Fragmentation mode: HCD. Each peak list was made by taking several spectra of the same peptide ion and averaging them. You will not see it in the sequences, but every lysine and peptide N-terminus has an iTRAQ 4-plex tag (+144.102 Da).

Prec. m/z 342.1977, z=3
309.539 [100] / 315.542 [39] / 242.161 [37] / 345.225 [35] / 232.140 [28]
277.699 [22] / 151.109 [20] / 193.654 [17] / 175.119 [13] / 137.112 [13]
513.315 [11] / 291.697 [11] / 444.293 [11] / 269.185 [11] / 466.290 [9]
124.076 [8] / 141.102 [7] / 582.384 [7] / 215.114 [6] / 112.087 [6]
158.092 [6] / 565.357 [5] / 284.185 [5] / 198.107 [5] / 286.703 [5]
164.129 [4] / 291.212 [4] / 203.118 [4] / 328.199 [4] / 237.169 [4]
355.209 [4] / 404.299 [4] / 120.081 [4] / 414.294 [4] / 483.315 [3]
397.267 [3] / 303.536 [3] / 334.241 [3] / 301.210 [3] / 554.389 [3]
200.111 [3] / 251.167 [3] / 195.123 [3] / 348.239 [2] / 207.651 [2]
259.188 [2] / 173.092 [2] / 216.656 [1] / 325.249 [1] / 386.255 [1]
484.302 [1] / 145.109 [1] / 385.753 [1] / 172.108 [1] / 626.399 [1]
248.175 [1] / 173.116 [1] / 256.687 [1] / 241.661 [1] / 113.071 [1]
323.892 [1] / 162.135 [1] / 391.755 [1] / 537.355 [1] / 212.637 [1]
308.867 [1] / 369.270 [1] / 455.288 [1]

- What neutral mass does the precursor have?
  Neutral mass: 1023.571 Da; formula: (m/z − 1.00728) × 3.

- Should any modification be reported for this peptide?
  Yes, it has phosphorylation on S3.

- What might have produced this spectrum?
  1. RLS[+79.9663]VLGR (95%)

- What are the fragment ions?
  175.119 (y(1)), 232.140 (y(2)), 345.225 (y(3)), 173.116 (y(3)^2), 444.293 (y(4)), 301.210 (b(1)), 151.109 (b(1)^2), 414.294 (b(2)), 207.651 (b(2)^2), 158.092 (y(1)-17), 215.114 (y(2)-17), 328.199 (y(3)-17), 513.315 (y(5)-98), 626.399 (y(6)-98), 397.267 (b(2)-17), 483.315 (b(3)-98), 242.161 (b(3)-98^2), 582.384 (b(4)-98), 291.697 (b(4)-98^2), 348.239 (b(5)-98^2), 309.539 (parent-98^3), 112.087 (imm(R-17)), 145.109 (whole tag)

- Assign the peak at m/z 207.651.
  The signal at m/z 207.651 is annotated b(2)^2: the first 2 residues (RL), charge 2+.